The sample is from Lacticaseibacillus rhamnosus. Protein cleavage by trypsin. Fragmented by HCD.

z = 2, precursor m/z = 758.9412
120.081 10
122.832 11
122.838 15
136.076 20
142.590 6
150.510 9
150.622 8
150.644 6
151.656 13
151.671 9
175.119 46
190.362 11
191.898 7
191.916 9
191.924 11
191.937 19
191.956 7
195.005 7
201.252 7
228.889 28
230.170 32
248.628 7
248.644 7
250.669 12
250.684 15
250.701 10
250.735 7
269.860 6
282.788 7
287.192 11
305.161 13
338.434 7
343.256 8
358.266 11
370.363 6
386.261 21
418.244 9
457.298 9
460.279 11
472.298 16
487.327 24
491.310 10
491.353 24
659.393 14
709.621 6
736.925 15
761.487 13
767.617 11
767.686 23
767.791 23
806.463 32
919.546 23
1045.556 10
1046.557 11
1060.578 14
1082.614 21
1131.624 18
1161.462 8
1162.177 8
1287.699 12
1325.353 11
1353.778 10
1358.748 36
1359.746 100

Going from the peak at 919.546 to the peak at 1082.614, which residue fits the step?
The observed gap, 163.068, agrees with the residue mass of tyrosine (Y), 163.063.

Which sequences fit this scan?
(tmt)-GVATTFIYIFR
Assignment confidence: 99%

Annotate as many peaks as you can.
120.08 → Imm-F
136.08 → Imm-Y
175.12 → y1
230.17 → intact tag
287.19 → b1
305.16 → y2-NH3
358.27 → a2
386.26 → b2
418.24 → y3-NH3
457.30 → b3
659.39 → b5
806.46 → b6
919.55 → b7
1060.58 → y8
1082.61 → b8
1131.62 → y9

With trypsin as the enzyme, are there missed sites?
Count: 0.

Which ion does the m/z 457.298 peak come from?
The peak at m/z 457.298 is assigned to b3, which represents the first 3 residues (GVA), charge 1+.